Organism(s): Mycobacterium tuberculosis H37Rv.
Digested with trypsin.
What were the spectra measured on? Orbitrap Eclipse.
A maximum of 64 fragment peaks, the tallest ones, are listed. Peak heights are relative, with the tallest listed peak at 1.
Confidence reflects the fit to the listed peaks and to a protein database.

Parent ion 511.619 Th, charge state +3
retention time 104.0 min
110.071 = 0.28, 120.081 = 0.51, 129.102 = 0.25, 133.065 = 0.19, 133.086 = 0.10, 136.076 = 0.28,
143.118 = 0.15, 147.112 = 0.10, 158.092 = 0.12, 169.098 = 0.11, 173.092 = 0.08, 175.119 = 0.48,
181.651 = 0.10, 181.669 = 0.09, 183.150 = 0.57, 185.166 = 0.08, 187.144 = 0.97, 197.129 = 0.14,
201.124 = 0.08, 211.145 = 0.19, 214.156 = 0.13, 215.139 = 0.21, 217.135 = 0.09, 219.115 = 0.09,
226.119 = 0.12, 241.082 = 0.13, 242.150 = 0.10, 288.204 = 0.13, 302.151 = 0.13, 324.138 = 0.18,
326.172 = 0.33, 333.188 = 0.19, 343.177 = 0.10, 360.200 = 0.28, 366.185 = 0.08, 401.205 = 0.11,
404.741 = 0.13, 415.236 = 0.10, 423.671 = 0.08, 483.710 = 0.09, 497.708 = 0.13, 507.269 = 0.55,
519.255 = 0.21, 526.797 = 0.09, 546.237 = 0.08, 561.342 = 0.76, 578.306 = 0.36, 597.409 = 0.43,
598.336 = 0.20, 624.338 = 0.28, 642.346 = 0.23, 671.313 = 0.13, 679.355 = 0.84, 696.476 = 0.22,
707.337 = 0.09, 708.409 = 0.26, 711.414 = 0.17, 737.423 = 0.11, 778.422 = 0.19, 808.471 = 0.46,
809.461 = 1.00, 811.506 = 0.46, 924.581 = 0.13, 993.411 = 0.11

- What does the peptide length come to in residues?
  14 residues in total.

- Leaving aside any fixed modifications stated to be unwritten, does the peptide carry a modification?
  No, there is none to report.

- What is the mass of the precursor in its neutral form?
  That works out to 1531.835 Da: (m/z − 1.00728) × 3.

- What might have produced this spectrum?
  {"QILATDIVTAFGQR": "very strong"}

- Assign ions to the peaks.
  679.36 y6, 507.27 y4, 120.08 imm F, 175.12 y1, 578.31 y5, 624.34 b6-H2O, 360.20 y3, 642.35 b6, 778.42 y7, 214.16 a2, 158.09 y1-NH3, 401.21 internal LATD, 737.42 b7-H2O, 242.15 b2, 343.18 y3-NH3

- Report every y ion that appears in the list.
  y1, y3, y4, y5, y6 and y7.

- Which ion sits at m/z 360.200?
  Assignment for m/z 360.200: y3, i.e. the last 3 residues (GQR), charge 1+.

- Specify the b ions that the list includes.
  b2 and b6.

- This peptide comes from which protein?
  Phenolphthiocerol/phthiocerol polyketide synthase subunit E (ppsE, P9WQE1), residues 1162 to 1175.